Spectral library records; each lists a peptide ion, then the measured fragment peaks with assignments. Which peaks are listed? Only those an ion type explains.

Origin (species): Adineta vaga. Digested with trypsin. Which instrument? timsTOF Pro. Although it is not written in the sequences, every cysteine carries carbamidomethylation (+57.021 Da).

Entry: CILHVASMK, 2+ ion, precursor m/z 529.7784
(246.129 281) (a2)
(278.154 100) (y2)
(350.222 62) (LHV internal)
(365.188 52) (y3)
(395.203 57) (HVAS internal)
(421.257 57) (LHVA internal)
(436.229 330) (y4)
(496.268 247) (a4)
(524.264 290) (b4)
(535.291 381) (y5)
(595.341 130) (a5)
(623.336 249) (b5)
(672.351 548) (y6)
(763.393 174) (b7-H2O)
(767.428 54) (y7-H2O)
(781.405 263) (b7)
(785.435 999) (y7)
Confidence: firm

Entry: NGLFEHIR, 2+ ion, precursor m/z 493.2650
(285.154 99) (b3)
(288.203 55) (y2)
(351.187 82) (y5 2+)
(407.732 28) (y6 2+)
(414.176 69) (FEH internal)
(425.264 188) (y3)
(436.249 28) (y7 2+)
(484.749 25) (p-NH3 2+)
(527.262 32) (LFEH internal)
(536.295 81) (y4-H2O)
(554.304 395) (y4)
(683.360 84) (y5-H2O)
(684.352 132) (y5-NH3)
(701.373 999) (y5)
(814.463 135) (y6)
(871.477 118) (y7)
Confidence: firm

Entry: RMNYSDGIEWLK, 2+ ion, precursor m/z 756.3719
(260.198 141) (y2)
(446.280 297) (y3)
(533.737 90) (b9 2+)
(575.317 106) (y4)
(626.775 62) (b10 2+)
(627.277 92) (b10 2+ 13C)
(745.423 173) (y6)
(747.360 75) (p-H2O 2+)
(747.857 142) (p-NH3 2+)
(767.314 527) (b6)
(824.337 303) (b7)
(909.421 73) (a8)
(937.417 186) (b8)
(1066.462 999) (b9)
(1252.544 185) (b10)
(1253.557 218) (b10 13C)
(1365.639 73) (b11)
Confidence: firm

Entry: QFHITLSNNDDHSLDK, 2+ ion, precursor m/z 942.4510
(248.141 28) (a2)
(352.201 26) (HIT internal)
(395.183 30) (b3-H2O)
(396.165 50) (b3-NH3)
(413.195 164) (b3)
(462.258 86) (y4)
(498.282 27) (a4)
(509.252 36) (b4-NH3)
(526.275 95) (b4)
(599.315 138) (y5)
(610.297 30) (b5-NH3)
(627.328 78) (b5)
(714.351 40) (y6)
(722.402 30) (b6-H2O)
(740.420 46) (b6)
(796.382 57) (y14-NH3 2+)
(802.882 25) (b14-H2O 2+)
(804.888 93) (y14 2+)
(811.890 41) (b14 2+)
(860.875 28) (b15-NH3 2+)
(869.399 24) (b15 2+)
(869.904 34) (y15-NH3 2+)
(933.442 357) (p-H2O 2+)
(933.943 999) (p-NH3 2+)
(1057.446 67) (y9)
(1126.478 29) (y10-H2O)
(1358.614 62) (y12)
Confidence: firm